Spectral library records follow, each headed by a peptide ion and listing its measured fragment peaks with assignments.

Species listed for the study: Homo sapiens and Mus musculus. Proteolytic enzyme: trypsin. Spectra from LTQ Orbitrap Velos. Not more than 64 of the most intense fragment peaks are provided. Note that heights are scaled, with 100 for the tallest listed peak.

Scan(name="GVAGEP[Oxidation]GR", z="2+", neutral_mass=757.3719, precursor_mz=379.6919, mass_to_charge=np.array([129.102, 602.288, 157.097, 345.188, 531.252, 127.050, 328.161, 175.119, 102.055, 129.066, 474.230, 187.071, 101.071, 112.087, 186.124, 392.707, 173.056, 145.061, 183.113, 171.076, 159.076, 215.466, 302.162, 767.379, 155.081, 130.086, 141.066, 302.099, 396.235, 531.274, 158.092, 188.103, 285.156, 115.087, 130.050, 215.472, 251.047, 228.135, 185.056, 232.141]), RelativeIntensity=np.array([100, 42, 25, 24, 20, 12, 11, 10, 7, 6, 5, 4, 4, 3, 3, 3, 3, 3, 2, 2, 2, 2, 2, 2, 2, 2, 1, 1, 1, 1, 1, 1, 1, 1, 1, 1, 1, 1, 1, 1]), ion=["a2", "y6", "b2", "y3", "y5", "", "y3-NH3", "y1", "imm E", "internal AG", "y4", "internal GE", "internal AG-CO", "imm R-NH3", "", "", "", "", "", "internal P[Oxidation]G", "internal GE-CO", "", "", "", "", "", "", "", "", "", "y1-NH3", "", "b4", "", "", "", "", "b3", "", "y2"])
Confidence: 0.90

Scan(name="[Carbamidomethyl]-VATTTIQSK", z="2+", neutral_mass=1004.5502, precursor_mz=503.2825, mass_to_charge=np.array([129.102, 299.061, 200.139, 232.140, 175.119, 167.055, 158.092, 778.430, 143.118, 228.134, 101.071, 185.128, 344.976, 415.036, 143.081, 171.076, 157.133, 821.363, 141.102, 149.045, 359.028, 303.177, 120.081, 722.393, 127.087, 130.086, 128.071, 147.113, 155.081, 159.076, 362.203, 849.466, 102.055, 129.066, 281.051, 226.119, 185.092, 127.039, 750.325, 239.095, 379.693, 554.304, 157.097, 202.119, 677.383, 187.071, 141.066, 286.140, 203.102, 171.113, 892.397, 145.097, 758.379, 115.087, 136.076, 345.177, 186.087, 576.334, 234.145, 344.192, 191.118, 408.203, 276.166, 831.458]), RelativeIntensity=np.array([100, 41, 36, 24, 20, 19, 18, 13, 13, 13, 12, 12, 12, 12, 11, 11, 11, 8, 8, 8, 8, 8, 8, 8, 8, 8, 8, 7, 7, 7, 7, 6, 6, 6, 6, 6, 6, 5, 5, 5, 5, 5, 5, 5, 5, 5, 5, 5, 4, 4, 4, 4, 4, 4, 4, 4, 4, 4, 4, 4, 4, 4, 4, 4]), ion=["a1", "", "a2", "", "", "", "", "y7", "", "b2", "imm Q", "", "", "", "", "", "", "", "", "", "", "", "", "", "", "y1-NH3", "", "y1", "", "", "y3", "y8", "", "", "", "", "", "", "", "", "", "", "b1", "", "y6", "", "", "", "", "", "", "", "", "", "", "y3-NH3", "", "y5", "y2", "y3-H2O", "", "", "", "y8-H2O"])
Confidence: 0.85

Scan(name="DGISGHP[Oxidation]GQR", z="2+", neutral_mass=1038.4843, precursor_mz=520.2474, mass_to_charge=np.array([473.246, 754.358, 110.071, 667.326, 258.145, 175.119, 539.257, 286.140, 610.305, 173.092, 567.252, 145.097, 129.102, 282.119, 377.682, 143.118, 195.088, 171.076, 128.071, 299.061, 456.220, 645.330, 143.082, 373.172, 173.056, 360.199, 145.061, 215.477, 201.087, 258.108, 201.123, 147.113, 254.124, 388.218, 549.241, 226.119, 452.225, 265.093, 167.093, 240.134, 355.161, 264.109, 138.066, 268.129, 378.176, 163.108, 215.472, 149.045, 737.329, 130.086, 773.387, 251.114, 305.657, 101.071, 299.098, 434.224, 606.414, 413.214, 396.188, 129.066, 178.061, 100.076, 129.100, 835.424]), RelativeIntensity=np.array([100, 62, 32, 25, 13, 13, 13, 13, 12, 9, 9, 9, 8, 8, 8, 8, 8, 8, 7, 7, 7, 5, 5, 5, 5, 5, 5, 4, 4, 4, 4, 4, 4, 4, 3, 3, 3, 3, 3, 3, 3, 3, 3, 3, 3, 3, 3, 3, 3, 3, 3, 2, 2, 2, 2, 2, 2, 2, 2, 2, 2, 2, 2, 2]), ion=["y4", "y7", "imm H", "y6", "a3", "y1", "a6", "b3", "y5", "", "b6", "", "", "internal SGH", "y7++", "", "internal GH", "internal P[Oxidation]G", "", "", "y4-NH3", "", "internal P[Oxidation]G-CO", "b4", "b2", "y3", "a2", "", "", "", "internal IS", "", "", "", "b6-H2O", "", "", "", "internal GH-CO", "", "b4-H2O", "internal SGH-H2O", "", "b3-H2O", "", "", "", "", "", "", "", "internal HP[Oxidation]", "y5++", "imm Q", "", "y8++", "", "", "", "", "", "", "", ""])
Confidence: 0.90